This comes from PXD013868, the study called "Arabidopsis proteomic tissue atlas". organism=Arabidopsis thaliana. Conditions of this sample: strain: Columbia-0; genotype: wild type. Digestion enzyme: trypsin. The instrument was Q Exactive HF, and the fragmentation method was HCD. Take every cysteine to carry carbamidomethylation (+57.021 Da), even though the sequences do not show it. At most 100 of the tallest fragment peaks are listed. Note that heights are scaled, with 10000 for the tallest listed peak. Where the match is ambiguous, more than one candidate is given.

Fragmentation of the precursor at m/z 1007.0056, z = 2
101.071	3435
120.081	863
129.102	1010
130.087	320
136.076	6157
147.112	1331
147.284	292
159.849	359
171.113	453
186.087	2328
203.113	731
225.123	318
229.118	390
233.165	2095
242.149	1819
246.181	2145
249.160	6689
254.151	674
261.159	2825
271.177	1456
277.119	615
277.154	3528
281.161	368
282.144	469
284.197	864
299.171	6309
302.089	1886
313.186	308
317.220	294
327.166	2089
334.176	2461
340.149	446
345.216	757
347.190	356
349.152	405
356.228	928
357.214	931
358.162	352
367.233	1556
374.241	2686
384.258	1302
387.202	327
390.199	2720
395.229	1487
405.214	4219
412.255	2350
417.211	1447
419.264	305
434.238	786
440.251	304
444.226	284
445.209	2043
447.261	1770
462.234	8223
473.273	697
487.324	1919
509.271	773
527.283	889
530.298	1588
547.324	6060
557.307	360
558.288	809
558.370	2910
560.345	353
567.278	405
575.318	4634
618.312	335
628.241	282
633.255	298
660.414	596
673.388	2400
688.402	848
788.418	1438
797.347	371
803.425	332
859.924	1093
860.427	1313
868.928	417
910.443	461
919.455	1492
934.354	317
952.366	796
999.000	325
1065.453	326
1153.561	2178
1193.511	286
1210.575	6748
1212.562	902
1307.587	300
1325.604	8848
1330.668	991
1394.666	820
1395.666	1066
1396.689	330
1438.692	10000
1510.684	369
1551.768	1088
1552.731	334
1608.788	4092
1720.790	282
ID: YLQGIIDGFSMDDALQVK
Match probability: 99%
Mods: none
Molecular formula: C90H141N21O29S
Monoisotopic mass: 2011.9925 Da
Share of listed intensity explained: 71%
Bonds covered: 14 of 17
Observed mass: 2011.997 Da
Order taken from the database: Y1-L2, F9-S10, D13-A14
Ions assigned: Imm-Q 101.071, Imm-F 120.081, y1-H2O 129.102, y1-NH3 130.087, Imm-Y 136.076, y1 147.112, int. GI 171.113, int. QG 186.087, int. ID 229.118, int. LQ 242.149, y2 246.181, a2 249.160, b2 277.154, int. GII 284.197, int. LQG 299.171, int. ALQ 313.186, y3-H2O 356.228, y3-NH3 357.214, y3 374.241, b3-H2O 387.202, b3 405.214, int. LQGI 412.255, a4 434.238, b4-H2O 444.226, b4-NH3 445.209, b4 462.234, y4 487.324, a5 547.324, b5-H2O 557.307, b5-NH3 558.288, b5 575.318, y6 673.388, b6 688.402, y7 788.418, b7 803.425, y16-H2O^2+ 859.924, y16-NH3^2+ 860.427, y16^2+ 868.928, y8 919.455, y10 1153.561, y11 1210.575, y12-H2O 1307.587, y12 1325.604, y13 1438.692, y14 1551.768, y15 1608.788